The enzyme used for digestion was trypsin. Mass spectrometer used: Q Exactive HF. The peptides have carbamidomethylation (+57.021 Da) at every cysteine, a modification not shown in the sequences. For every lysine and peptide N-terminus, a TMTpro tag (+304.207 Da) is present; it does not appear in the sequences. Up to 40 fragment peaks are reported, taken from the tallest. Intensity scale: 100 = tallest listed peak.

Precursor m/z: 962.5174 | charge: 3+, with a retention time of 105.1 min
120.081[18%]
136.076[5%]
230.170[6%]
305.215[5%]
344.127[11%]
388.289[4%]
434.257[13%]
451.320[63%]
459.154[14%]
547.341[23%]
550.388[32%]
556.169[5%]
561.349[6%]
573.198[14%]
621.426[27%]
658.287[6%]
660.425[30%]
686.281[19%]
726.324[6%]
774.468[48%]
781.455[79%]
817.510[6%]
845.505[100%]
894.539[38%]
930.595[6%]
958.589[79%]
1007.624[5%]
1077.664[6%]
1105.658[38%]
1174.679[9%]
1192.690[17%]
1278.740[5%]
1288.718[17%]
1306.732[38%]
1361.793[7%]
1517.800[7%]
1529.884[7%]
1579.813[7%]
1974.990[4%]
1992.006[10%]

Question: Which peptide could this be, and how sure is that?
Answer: ELLNALFSNPMDDNLICAVK (99%)

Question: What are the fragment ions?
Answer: 845.505 is b5; 781.455 is y4; 958.589 is b6; 451.320 is y1; 774.468 is b4; 894.539 is y5; 1105.658 is b7; 1306.732 is b9; 550.388 is y2; 660.425 is b3; 621.426 is y3; 547.341 is b2; 686.281 is int(PMDDNL); 120.081 is imm F; 1288.718 is b9-H2O; 1192.690 is b8; 459.154 is int(PMDD); 573.198 is int(PMDDN); 434.257 is b1; 344.127 is int(PMD); 1992.006 is b15; 1174.679 is b8-H2O; 1579.813 is y11; 1517.800 is b11-NH3; 817.510 is a5; 930.595 is a6; 1077.664 is a7; 1278.740 is a9; 1007.624 is y6; 305.215 is tag ion; 1974.990 is b15-NH3

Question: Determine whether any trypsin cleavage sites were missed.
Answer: Missed cleavages: none.

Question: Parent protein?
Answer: Polyadenylate-binding protein-interacting protein 1 (Paip1, A0A0G2JVP5), residues 349 to 368.

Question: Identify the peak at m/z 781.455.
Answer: Peak m/z 781.455 -> y4: the last 4 residues (CAVK), charge 1+.